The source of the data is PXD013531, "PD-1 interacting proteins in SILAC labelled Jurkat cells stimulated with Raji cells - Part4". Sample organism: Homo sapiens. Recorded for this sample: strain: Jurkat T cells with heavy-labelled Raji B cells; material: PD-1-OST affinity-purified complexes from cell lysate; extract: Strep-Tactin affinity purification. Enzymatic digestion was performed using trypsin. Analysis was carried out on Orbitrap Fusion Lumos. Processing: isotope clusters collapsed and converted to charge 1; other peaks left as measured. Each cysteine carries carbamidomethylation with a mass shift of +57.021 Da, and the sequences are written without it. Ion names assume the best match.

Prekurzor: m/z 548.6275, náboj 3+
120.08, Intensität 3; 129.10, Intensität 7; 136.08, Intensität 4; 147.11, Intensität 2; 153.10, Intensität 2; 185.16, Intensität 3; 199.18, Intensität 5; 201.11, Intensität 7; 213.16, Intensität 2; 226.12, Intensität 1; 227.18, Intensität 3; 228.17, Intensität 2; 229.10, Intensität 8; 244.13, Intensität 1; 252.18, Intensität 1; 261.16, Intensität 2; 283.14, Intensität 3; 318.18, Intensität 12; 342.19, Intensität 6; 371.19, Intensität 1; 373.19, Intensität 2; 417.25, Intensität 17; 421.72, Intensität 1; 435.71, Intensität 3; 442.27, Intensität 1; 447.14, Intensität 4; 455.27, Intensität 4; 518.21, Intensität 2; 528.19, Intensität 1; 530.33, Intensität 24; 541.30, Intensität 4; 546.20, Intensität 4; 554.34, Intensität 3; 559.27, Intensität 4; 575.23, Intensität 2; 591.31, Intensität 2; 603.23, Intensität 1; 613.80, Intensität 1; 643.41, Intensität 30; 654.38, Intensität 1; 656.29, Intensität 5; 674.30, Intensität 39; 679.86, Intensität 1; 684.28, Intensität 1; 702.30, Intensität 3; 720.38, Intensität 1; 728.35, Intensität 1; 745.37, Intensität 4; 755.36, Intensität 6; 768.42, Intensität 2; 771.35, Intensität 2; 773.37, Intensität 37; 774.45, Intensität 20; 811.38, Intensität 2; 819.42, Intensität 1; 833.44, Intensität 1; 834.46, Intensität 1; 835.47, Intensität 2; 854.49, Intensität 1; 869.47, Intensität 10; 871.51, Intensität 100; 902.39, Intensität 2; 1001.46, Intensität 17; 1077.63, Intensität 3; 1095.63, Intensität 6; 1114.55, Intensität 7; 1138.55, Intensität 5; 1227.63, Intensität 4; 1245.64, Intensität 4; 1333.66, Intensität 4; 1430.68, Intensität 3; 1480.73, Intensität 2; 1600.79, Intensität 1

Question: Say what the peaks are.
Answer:
y1: 147.11
y2: 261.16
y3: 318.18
y4: 417.25
y5: 530.33
y6: 643.41
y7: 774.45
y8: 871.51
b2: 228.17
b5: 559.27
b6: 674.30
b7: 773.37
b8++: 435.71
b9: 1001.46
b10: 1114.55
b11: 1227.63
y1-H2O: 129.10
y2-NH3: 244.13
y8-NH3: 854.49
b6-H2O: 656.29
b7-H2O: 755.36
b14-NH3: 1480.73
a7: 745.37
int LV-CO: 185.16
int IL-CO: 199.18
int PM-CO: 201.11
int LV: 213.16
int IL: 227.18
int PM: 229.10
int PMI: 342.19
int DTDD: 447.14
int PMIL: 455.27
int PMILV: 554.34

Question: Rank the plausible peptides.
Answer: VKDTDDVPMILVGNK
Match confidence: secure, 99%
Also possible: none

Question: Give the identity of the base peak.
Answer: m/z 871.51: y8, the last 8 residues (PMILVGNK), charge 1+.

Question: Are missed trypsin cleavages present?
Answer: The peptide has 1, after K2.

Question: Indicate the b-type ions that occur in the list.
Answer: b2, b5, b6, b7, b8, b9, b10 and b11.